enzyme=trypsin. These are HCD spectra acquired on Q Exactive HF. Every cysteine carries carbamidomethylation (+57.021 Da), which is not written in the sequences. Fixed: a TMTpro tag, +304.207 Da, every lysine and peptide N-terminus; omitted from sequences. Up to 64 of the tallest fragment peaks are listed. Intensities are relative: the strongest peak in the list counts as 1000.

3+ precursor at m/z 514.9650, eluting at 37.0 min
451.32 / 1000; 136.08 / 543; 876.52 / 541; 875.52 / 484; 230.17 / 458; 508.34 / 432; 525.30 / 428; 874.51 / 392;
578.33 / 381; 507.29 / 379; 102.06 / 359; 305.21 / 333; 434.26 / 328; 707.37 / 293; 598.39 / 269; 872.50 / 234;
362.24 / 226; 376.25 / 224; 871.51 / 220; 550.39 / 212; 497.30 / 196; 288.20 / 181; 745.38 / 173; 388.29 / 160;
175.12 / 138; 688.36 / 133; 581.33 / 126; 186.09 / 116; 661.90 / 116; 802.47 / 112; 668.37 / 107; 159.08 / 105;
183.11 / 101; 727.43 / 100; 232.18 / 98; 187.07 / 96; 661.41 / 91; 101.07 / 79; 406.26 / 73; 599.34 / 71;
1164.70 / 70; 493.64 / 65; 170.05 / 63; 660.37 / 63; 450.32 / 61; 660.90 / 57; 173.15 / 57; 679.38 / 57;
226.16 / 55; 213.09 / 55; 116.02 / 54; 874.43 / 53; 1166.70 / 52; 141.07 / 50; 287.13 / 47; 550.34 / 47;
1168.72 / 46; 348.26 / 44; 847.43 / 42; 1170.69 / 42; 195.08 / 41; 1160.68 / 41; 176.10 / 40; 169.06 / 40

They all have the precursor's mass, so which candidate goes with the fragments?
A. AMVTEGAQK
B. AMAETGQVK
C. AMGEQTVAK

Best fit: B
Match counts for b and y ions: 4 for A, 7 for B and 4 for C.

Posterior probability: 0.99
Annotation: 101.07: Imm-Q; 102.06: Imm-E; 226.16: y1(2+); 287.13: internal TGQ; 305.21: tag ion; 348.26: a1; 376.25: b1; 451.32: y1; 507.29: b2; 550.34: a3; 550.39: y2; 578.33: b3; 679.38: a4; 707.37: b4; 847.43: b6-H2O
Likely interfering peptide: GYYGECGK [z=3] - 508.34: y2; 525.30: b2; 668.37: y3; 688.36: b3; 745.38: b4; 874.43: b5